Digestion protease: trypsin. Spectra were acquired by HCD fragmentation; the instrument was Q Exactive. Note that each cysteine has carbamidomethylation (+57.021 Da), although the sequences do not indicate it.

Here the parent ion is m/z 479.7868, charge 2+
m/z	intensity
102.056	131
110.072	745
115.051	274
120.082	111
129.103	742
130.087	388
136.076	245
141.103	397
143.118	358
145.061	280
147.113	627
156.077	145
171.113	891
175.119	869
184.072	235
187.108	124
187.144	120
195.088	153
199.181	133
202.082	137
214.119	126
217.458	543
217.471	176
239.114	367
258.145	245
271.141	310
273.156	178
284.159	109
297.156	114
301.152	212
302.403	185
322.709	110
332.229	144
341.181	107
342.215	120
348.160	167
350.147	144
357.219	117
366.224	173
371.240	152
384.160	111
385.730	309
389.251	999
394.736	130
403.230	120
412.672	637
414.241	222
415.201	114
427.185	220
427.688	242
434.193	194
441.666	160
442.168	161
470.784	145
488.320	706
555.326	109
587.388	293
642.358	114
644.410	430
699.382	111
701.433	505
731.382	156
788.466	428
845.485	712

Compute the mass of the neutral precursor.
It is 957.559 Da, since (m/z − 1.00728) × 2 gives that value.

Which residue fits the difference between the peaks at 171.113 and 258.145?
Between the peaks lies a gap of 87.032, matching serine (S), for which the residue mass is 87.032.

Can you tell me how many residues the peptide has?
It has 9 residues.

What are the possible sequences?
1. LGSGGVVK[+114.0429]K (99%)

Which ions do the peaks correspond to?
internal GG 115.051
y1-18 129.103
y1-17 130.087
a2 143.118
internal GS 145.061
y1 147.113
b2 171.113
internal GSG-18 184.072
internal GSG 202.082
internal GGV 214.119
b3 258.145
b4-18 297.156
internal SGGV 301.152
y5^2 322.709
internal VK[+114.0429] 342.215
y2-18 371.240
y7-18^2 385.730
y2 389.251
y7^2 394.736
y8-18^2 414.241
precursor-18^2 470.784
y3 488.320
y4 587.388
y5 644.410
y6 701.433
y7 788.466
y8 845.485